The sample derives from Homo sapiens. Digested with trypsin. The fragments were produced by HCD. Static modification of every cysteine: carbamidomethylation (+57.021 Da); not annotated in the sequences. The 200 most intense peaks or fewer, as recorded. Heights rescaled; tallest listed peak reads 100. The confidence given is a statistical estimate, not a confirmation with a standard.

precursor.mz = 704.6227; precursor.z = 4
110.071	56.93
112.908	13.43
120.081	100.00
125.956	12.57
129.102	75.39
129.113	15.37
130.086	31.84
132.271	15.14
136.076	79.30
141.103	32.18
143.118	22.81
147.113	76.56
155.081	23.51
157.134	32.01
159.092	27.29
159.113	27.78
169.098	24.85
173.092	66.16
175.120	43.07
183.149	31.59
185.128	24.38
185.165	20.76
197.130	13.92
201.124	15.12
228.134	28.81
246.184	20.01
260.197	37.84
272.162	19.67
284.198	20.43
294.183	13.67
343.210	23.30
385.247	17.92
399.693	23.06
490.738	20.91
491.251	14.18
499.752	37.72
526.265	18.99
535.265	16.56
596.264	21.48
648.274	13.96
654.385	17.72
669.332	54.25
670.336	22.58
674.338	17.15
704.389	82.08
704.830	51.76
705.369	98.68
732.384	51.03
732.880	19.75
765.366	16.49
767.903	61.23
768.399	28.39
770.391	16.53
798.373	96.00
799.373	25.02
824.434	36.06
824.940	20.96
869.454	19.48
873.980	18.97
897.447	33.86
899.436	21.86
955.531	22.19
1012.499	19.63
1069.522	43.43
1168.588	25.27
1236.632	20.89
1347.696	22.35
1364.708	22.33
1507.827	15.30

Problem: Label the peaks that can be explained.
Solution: y1 (147.113), y2 (246.184), y6 (765.366), y10 (1236.632), y11 (1364.708), y12²⁺ (732.384), y13²⁺ (767.903), y14²⁺ (824.434), y15²⁺ (873.980), b3 (343.210), b6 (669.332), b7 (798.373), b7²⁺ (399.693), b8 (897.447), b9²⁺ (499.752), b10 (1069.522), b10²⁺ (535.265), b11 (1168.588), y1-H2O (129.102), y1-NH3 (130.086), y11-NH3²⁺ (674.338), b2-H2O (169.098), b9-H2O²⁺ (490.738), b10-H2O²⁺ (526.265), a2 (159.113), a8 (869.454), internal-TA-H2O (155.081), internal-LA-CO (157.134), internal-TA (173.092), internal-LA (185.128), internal-VT (201.124), internal-VQ (228.134), internal-VTA (272.162), internal-AVL (284.198), internal-TAVL (385.247), R immonium (129.113), b6 M+1 (670.336), y12²⁺ M+1 (732.880), y13²⁺ M+1 (768.399), b7 M+1 (799.373), y14²⁺ M+1 (824.940)

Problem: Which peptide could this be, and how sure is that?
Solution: SVRPNDEVTAVLAVQTELKECMVVK [99%]

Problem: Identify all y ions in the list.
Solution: y1, y2, y6, y10, y11, y12, y13, y14 and y15.

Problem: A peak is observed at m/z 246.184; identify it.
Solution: mz=246.184; ion=y2; description=the last 2 residues (VK), charge 1+

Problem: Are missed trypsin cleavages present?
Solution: 1 left uncut: after K19.

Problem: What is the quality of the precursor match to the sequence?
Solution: Error -0.1 ppm vs. calculated m/z 704.6228.